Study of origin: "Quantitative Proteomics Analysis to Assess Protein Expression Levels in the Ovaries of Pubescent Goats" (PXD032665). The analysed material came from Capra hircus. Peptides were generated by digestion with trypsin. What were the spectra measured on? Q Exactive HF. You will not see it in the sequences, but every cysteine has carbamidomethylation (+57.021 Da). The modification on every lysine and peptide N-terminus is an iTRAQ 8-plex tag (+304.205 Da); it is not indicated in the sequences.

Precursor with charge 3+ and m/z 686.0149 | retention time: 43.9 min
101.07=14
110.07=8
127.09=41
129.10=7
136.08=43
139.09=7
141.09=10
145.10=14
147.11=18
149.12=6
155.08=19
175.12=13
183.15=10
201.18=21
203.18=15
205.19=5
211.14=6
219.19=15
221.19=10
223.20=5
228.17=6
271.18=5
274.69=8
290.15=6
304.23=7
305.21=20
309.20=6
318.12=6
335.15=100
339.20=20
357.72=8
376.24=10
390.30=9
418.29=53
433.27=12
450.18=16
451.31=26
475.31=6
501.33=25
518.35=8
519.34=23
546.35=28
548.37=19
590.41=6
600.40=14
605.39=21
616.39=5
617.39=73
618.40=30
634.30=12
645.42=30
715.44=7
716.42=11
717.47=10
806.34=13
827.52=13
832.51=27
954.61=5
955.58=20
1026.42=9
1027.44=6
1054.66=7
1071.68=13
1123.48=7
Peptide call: LTVVDTPGYGDAIN(deam)CR [almost certain]
Modifications: deamidation on N14 | Elemental formula: C81[13C]7H142N23[15N]O30S | Monoisotopic mass: 2055.0250 Da | Precursor error: -1.0 ppm | Intensity explained: 40% | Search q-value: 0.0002 | From protein: Septin (SEPTIN2, A0A452G8J5) | Location: 97-112 | Taxon: Capra hircus | Observed mass: 2055.023 Da | Order taken from the database: G8-Y9, G10-D11, A12-I13
Identified fragments:
101.07=14 (?)
110.07=8 (?)
127.09=41 (?)
129.10=7 (?)
136.08=43 (immonium Y)
139.09=7 (?)
141.09=10 (?)
145.10=14 (?)
147.11=18 (?)
149.12=6 (?)
155.08=19 (?)
175.12=13 (y1)
183.15=10 (?)
201.18=21 (?)
203.18=15 (?)
205.19=5 (?)
211.14=6 (?)
219.19=15 (?)
221.19=10 (?)
223.20=5 (?)
228.17=6 (?)
271.18=5 (?)
274.69=8 (?)
290.15=6 (?)
304.23=7 (?)
305.21=20 (?)
309.20=6 (?)
318.12=6 (y2-NH3)
335.15=100 (y2)
339.20=20 (?)
357.72=8 (?)
376.24=10 (?)
390.30=9 (a1)
418.29=53 (b1)
433.27=12 (?)
450.18=16 (y3)
451.31=26 (?)
475.31=6 (?)
501.33=25 (b2-H2O)
518.35=8 (?)
519.34=23 (b2)
546.35=28 (?)
548.37=19 (?)
590.41=6 (a3)
600.40=14 (b3-H2O)
605.39=21 (?)
616.39=5 (?)
617.39=73 (?)
618.40=30 (b3)
634.30=12 (y5)
645.42=30 (?)
715.44=7 (?)
716.42=11 (?)
717.47=10 (b4)
806.34=13 (y7)
827.52=13 (?)
832.51=27 (b5)
954.61=5 (?)
955.58=20 (?)
1026.42=9 (y9)
1027.44=6 (?)
1054.66=7 (?)
1071.68=13 (?)
1123.48=7 (y10)